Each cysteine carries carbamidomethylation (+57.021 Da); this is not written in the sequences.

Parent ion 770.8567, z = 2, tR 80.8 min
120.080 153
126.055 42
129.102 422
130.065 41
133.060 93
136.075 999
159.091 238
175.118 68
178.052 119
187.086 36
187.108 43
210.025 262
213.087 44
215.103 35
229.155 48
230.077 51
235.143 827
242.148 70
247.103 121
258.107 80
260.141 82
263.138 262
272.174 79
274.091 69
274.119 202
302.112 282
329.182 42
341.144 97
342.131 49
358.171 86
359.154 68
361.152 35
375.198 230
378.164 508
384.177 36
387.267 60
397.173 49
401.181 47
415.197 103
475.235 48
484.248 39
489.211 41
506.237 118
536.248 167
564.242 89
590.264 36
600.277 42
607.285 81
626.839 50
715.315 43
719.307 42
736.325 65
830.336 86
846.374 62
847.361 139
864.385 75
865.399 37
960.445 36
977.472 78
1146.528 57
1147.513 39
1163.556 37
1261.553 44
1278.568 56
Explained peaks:
| m/z | ion |
|---|---|
| 133.060 | y1 |
| 247.103 | y2 |
| 375.198 | y3 |
| 506.237 | y4 |
| 607.285 | y5 |
| 736.325 | y6 |
| 864.385 | y7 |
| 977.472 | y8 |
| 1163.556 | y9 |
| 1278.568 | y10 |
| 263.138 | b2 |
| 378.164 | b3 |
| 564.242 | b4 |
| 230.077 | y2-NH3 |
| 358.171 | y3-NH3 |
| 489.211 | y4-NH3 |
| 590.264 | y5-NH3 |
| 719.307 | y6-NH3 |
| 846.374 | y7-H2O |
| 847.361 | y7-NH3 |
| 960.445 | y8-NH3 |
| 1146.528 | y9-NH3 |
| 1261.553 | y10-NH3 |
| 235.143 | a2 |
| 536.248 | a4 |
| 187.108 | VD-CO internal |
| 215.103 | VD internal |
| 242.148 | IQ internal |
| 258.107 | QE internal |
| 260.141 | MK internal |
| 274.119 | DW-CO internal |
| 302.112 | DW internal |
| 341.144 | QET-H2O internal |
| 359.154 | QET internal |
| 401.181 | VDW internal |
| 415.197 | DWI internal |
| 475.235 | TMKN internal |
| 136.075 | Imm-Y |
| 159.091 | Imm-W |
Sequence: YVDWIQETMKNN, 0.99
Precursor error: -2.6 ppm
Explained intensity: 74%
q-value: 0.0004
From protein: Kallikrein-11 (KLK11, Q9UBX7)
Protein positions: 271-282
Order not shown by the fragments: Y1-V2

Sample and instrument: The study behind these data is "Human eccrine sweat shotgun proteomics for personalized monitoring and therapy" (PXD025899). Species of origin: Homo sapiens. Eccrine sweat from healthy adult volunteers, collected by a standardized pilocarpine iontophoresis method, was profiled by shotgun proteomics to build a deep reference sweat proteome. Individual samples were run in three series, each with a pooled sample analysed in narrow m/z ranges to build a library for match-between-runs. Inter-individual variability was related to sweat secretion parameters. Conditions of this sample: run type: pooled QC. Enzyme: trypsin. Which instrument and fragmentation? Q Exactive Plus and HCD.